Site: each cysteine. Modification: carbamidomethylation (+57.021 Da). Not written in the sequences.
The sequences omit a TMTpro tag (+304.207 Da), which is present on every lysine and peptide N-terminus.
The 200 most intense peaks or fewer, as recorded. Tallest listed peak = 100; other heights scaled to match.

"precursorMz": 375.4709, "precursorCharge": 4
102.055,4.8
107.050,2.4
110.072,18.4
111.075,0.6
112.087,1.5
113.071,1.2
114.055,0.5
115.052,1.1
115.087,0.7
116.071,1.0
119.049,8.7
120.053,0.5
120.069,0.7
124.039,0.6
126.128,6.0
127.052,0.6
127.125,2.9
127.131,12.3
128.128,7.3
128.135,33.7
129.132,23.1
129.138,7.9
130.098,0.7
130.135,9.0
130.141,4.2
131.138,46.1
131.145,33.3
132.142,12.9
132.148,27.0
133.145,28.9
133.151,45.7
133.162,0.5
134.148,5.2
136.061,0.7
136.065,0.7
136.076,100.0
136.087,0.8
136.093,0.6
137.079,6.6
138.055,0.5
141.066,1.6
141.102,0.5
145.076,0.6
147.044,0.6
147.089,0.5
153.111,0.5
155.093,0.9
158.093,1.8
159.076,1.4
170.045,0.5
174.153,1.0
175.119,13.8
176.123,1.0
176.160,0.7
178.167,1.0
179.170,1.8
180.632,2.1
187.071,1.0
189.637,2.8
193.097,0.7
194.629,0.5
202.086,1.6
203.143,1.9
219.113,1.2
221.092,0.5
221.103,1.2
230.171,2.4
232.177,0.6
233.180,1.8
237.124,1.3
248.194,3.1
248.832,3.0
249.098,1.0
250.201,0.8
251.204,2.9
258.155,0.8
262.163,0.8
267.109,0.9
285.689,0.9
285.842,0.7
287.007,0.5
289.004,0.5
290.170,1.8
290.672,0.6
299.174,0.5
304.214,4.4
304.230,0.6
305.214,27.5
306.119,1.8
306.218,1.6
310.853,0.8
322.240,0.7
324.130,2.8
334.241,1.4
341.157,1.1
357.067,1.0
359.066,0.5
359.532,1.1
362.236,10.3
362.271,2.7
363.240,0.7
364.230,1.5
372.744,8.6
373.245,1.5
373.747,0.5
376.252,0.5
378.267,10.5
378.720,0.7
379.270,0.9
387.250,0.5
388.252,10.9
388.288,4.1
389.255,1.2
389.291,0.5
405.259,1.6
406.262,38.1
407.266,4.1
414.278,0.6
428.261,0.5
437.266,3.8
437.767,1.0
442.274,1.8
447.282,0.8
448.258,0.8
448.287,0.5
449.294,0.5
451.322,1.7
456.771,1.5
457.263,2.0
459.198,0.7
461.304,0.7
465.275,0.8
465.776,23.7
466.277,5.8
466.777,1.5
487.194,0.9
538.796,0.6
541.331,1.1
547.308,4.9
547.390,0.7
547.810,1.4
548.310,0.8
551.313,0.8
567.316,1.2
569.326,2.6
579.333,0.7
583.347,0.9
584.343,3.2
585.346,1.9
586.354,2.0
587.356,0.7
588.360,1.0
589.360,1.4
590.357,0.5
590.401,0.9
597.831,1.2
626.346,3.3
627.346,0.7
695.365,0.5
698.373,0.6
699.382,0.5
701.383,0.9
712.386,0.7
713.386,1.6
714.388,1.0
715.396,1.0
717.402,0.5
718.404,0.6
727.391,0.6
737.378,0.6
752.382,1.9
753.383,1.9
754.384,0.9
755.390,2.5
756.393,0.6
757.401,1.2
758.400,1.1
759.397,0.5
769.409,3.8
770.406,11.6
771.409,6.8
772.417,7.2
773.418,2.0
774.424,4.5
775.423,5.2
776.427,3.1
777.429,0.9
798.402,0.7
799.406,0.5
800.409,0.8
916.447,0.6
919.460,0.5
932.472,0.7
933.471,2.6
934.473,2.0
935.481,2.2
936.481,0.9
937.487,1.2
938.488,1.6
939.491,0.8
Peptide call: TYGEHKR
Estimated probability: 0.99
Alternative assignments: none in contention
Chemical formula: C54[13C]14H109N15[15N]4O18 | Mass error: -0.3 ppm | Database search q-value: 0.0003 | Source protein: N-acetylneuraminate-9-phosphate synthase (NANS, Q9NR45) | Observed mass: 1497.854 Da
Assigned peaks:
ion	m/z
y1	175.119
y2++	304.214
y2+++	203.143
y3++	372.744
y3+++	248.832
y4++	437.266
y5++	465.776
y5+++	310.853
y6++	547.308
b1	406.262
b2	569.326
b3	626.346
b4	755.390
y1-NH3	158.093
y3-NH3++	364.230
y4-H2O++	428.261
y5-H2O++	456.771
y5-NH3++	457.263
y6-NH3++	538.796
b2-H2O	551.313
b4-H2O	737.378
a1	378.267
a2	541.331
a4	727.391
int(GE-CO)	159.076
int(GE)	187.071
int(YG-CO)	193.097
int(YG)	221.092
int(EH-H2O)	249.098
int(EH)	267.109
int(GEH-H2O)	306.119
int(GEH)	324.130
int(YGEH)	487.194
imm E	102.055
imm H	110.072
imm R-NH3	112.087
imm Y	136.076
cleaved tag	305.214
reporter ion	126.128
reporter ion	127.125
reporter ion	127.131
reporter ion	128.128
reporter ion	128.135
reporter ion	129.132
reporter ion	129.138
reporter ion	130.135
reporter ion	130.141
reporter ion	131.138
reporter ion	131.145
reporter ion	132.142
reporter ion	132.148
reporter ion	133.145
reporter ion	133.151
reporter ion	134.148
imm H M+1	111.075
imm Y M+1	137.079
y1 M+1	176.123
cleaved tag M+1	306.218
y3++ M+1	373.245
y3++ M+2	373.747
a1 M+1	379.270
b1 M+1	407.266
y4++ M+1	437.767
y5++ M+1	466.277
y5++ M+2	466.777
y6++ M+1	547.810
y6++ M+2	548.310
b3 M+1	627.346
b4 M+1	756.393

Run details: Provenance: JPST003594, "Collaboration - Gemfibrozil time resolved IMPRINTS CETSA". Sample from Homo sapiens. Sample details: strain: PC3; fraction: 12. Protease used: trypsin. Run on Q Exactive, fragmented with HCD.